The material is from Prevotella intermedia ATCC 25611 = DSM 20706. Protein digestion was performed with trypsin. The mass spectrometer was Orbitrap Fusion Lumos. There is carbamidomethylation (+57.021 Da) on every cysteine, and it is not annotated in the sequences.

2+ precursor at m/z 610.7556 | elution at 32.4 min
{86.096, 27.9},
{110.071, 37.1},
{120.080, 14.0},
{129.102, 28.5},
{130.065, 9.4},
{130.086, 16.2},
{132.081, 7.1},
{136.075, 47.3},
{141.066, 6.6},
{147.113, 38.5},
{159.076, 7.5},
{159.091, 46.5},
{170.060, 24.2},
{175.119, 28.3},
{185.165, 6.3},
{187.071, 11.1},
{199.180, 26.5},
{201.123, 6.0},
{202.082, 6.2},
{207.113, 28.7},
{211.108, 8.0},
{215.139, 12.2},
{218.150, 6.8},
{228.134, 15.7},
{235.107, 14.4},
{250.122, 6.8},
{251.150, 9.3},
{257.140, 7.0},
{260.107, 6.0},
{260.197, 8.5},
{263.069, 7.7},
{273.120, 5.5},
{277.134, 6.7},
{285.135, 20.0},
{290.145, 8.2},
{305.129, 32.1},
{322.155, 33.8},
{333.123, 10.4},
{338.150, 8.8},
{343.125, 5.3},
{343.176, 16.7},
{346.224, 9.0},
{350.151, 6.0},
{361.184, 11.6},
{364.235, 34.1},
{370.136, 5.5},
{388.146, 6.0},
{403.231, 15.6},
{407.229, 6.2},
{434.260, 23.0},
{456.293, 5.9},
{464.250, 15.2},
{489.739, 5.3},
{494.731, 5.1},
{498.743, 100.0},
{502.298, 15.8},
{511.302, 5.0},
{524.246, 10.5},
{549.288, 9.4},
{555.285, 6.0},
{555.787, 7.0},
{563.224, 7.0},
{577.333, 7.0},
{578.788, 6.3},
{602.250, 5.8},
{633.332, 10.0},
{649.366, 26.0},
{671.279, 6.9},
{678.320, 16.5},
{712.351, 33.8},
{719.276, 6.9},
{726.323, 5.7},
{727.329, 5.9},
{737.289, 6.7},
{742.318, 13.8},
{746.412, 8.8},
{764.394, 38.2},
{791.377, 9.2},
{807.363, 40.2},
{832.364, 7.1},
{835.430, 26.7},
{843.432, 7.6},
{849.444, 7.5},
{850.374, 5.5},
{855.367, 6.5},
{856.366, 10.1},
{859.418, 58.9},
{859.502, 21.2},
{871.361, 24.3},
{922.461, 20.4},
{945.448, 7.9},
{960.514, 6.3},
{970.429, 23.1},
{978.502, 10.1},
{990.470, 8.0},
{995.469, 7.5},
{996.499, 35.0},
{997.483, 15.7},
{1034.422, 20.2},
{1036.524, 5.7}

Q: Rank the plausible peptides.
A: WYEAM(ox)YGER, probability 99%

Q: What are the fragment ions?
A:
y_1 175.119
y_3 361.184
y_4 524.246
y_5 671.279
y_6 742.318
y_7 871.361
y_8 1034.422
b_2 350.151
y_3-H2O 343.176
y_6-CH4SO 678.320
y_7-CH4SO 807.363
y_8-CH4SO 970.429
a_2 322.155
Y immonium 136.075
W immonium 159.091

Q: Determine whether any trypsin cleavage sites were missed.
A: No missed cleavages.

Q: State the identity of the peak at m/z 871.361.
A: m/z: 871.361 | Ion: y_7 | Description: the last 7 residues (EAMYGER), charge 1+

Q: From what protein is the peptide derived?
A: S9 family peptidase (CLI71_08980, A0A2A6EE75), residues 635 to 643 (shared; other genes: 13).